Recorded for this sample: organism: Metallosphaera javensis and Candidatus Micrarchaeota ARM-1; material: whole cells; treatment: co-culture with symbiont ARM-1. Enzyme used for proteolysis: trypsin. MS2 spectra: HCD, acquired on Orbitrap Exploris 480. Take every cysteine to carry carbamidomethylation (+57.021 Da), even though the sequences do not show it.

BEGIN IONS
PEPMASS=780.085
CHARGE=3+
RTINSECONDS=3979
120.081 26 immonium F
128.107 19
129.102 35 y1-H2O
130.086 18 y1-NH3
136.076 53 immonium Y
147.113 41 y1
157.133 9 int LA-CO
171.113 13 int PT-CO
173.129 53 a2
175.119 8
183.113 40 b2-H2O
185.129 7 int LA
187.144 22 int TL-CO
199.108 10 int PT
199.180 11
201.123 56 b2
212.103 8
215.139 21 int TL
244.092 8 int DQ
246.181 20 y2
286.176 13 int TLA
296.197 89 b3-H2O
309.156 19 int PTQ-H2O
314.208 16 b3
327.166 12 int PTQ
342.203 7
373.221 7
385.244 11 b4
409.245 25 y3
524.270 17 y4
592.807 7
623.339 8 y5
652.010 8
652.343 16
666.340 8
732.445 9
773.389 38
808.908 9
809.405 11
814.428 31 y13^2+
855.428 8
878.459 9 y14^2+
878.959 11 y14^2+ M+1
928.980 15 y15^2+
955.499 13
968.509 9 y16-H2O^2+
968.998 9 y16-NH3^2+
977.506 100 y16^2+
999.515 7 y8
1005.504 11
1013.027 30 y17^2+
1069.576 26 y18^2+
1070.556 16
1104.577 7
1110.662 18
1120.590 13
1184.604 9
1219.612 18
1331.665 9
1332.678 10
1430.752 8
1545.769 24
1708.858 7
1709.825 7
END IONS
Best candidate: VTLAPTQPIRFDQTFVDYVK
Estimated confidence: almost certain, 99%
Next best: -
Mods: none
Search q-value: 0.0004